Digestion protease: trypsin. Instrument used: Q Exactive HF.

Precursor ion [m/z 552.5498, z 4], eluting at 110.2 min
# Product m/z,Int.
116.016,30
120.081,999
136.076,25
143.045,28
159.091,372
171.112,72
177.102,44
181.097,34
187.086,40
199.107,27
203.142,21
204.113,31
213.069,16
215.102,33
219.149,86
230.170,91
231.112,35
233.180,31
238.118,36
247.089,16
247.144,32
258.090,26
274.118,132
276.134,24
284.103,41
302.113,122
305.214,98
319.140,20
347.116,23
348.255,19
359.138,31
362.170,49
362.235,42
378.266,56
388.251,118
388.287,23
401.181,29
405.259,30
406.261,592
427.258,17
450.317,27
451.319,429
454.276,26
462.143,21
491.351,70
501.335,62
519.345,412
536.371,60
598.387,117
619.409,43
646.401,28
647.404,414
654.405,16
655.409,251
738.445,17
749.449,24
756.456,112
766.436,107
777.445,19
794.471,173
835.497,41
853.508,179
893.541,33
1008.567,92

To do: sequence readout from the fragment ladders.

A precursor at m/z 552.5498 with charge 4+ means a neutral mass of 2206.170 Da.

Stepping through the y ions from the C-terminus, beginning from water plus a proton (19.018):
y1 451.319: +432.301 = K(+304.21)
y2 598.387: +147.068 = F
y3 655.409: +57.022 = G
y4 756.456: +101.047 = T
y5 853.508: +97.052 = P
From the last y ion up to MH+: 1353.67 = a gap, not read here

b series from the N-terminal end, starting value H+ (1.007):
b1 406.261: +405.254 = T with the terminal +304.21
b2 519.345: +113.084 = L/I
b3 647.404: +128.059 = Q
b4 794.471: +147.067 = F
b5 893.541: +99.070 = V
b6 1008.567: +115.026 = D

Across the two ladders, b 1008.567 to the complement of y 853.508: 346.11 = a gap that fits C(+57.02) + W (order open)

Combined: (tmtpro)-TLQFVD<346.11>PTGFK(tmtpro). These steps give only the mass of each gap. Read L as L or I.

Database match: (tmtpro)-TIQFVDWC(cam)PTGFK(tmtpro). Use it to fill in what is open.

The gap of 346.11 is WC(cam), calculated 346.110.
Its calculated mass is 2206.174 Da, and the precursor gives 2206.170.

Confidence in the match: very strong
Assigned peaks: 120.081 (immonium F), 159.091 (immonium W), 171.112 (PT-CO internal), 181.097 (PT-H2O internal), 199.107 (PT internal), 215.102 (VD internal), 219.149 (FV-CO internal), 247.144 (FV internal), 258.090 (C(cam)P internal), 274.118 (DW-CO internal), 276.134 (QF internal), 302.113 (DW internal), 305.214 (whole tag), 347.116 (WC(cam) internal), 359.138 (C(cam)PT internal), 362.170 (FVD internal), 378.266 (a1), 401.181 (VDW internal), 406.261 (b1), 427.258 (y5++), 451.319 (y1), 462.143 (DWC(cam) internal), 491.351 (a2), 501.335 (b2-H2O), 519.345 (b2), 598.387 (y2), 619.409 (a3), 647.404 (b3), 655.409 (y3), 738.445 (y4-H2O), 756.456 (y4), 777.445 (b4-NH3), 794.471 (b4), 835.497 (y5-H2O), 853.508 (y5), 893.541 (b5), 1008.567 (b6)